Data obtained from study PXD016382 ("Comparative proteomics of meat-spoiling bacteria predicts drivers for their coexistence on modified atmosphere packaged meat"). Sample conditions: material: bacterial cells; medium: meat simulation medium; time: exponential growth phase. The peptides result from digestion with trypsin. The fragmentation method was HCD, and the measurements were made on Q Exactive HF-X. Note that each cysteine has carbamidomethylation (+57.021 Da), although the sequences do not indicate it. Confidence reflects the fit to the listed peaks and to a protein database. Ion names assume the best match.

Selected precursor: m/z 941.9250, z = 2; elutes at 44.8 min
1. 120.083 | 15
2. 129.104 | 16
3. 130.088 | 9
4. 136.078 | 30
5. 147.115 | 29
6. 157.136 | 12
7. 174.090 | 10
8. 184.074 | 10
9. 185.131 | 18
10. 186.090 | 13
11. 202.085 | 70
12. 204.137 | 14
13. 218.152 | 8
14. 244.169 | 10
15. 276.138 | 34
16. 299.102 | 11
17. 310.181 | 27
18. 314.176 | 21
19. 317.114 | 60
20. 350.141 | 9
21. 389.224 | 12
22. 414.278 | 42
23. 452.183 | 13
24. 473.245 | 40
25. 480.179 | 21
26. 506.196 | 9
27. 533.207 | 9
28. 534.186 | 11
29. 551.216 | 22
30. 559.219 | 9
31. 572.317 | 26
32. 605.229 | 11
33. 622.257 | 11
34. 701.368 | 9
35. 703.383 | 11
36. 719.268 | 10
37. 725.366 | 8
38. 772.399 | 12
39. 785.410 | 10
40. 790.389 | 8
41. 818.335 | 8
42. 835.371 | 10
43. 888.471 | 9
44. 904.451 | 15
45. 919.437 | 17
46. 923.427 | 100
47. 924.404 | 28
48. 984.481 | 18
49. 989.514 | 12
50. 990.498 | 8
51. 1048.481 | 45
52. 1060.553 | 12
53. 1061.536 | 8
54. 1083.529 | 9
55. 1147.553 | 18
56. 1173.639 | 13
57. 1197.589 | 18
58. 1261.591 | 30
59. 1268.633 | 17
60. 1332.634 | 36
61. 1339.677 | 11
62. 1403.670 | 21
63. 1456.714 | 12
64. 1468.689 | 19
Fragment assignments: y1-H2O at 129.104, y1-NH3 at 130.088, Y immonium at 136.078, y1 at 147.115, a2 at 174.090, b2-H2O at 184.074, internal AN at 186.090, b2 at 202.085, b3-H2O at 299.102, y2 at 310.181, b3 at 317.114, internal DYA at 350.141, a4 at 452.183, y3 at 473.245, b4 at 480.179, b5-H2O at 533.207, b5-NH3 at 534.186, b5 at 551.216, y4 at 572.317, b6-NH3 at 605.229, b6 at 622.257, y5 at 701.368, b7-NH3 at 719.268, y6 at 772.399, b8 at 835.371, y7 at 919.437, y8-CH4SO at 984.481, y8 at 1048.481, y9 at 1147.553, y10-CH4SO at 1197.589, y10 at 1261.591, y11-CH4SO at 1268.633, y11 at 1332.634, y12-CH4SO at 1339.677, y12 at 1403.670
Interpretation: NSDYAANVEM[Oxidation]AEVYYK
Est. probability: 99%
Mods: oxidation on M10
Mass error: +14.0 ppm
Share of listed intensity explained: 59%
Bonds covered: 14 of 15
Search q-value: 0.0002
Protein match: Proline--tRNA ligase (proS, A0A2X0R1A9)
Position in protein: 226-241
Precursor neutral mass: 1881.835 Da
Stretches of unproven order: N1-S2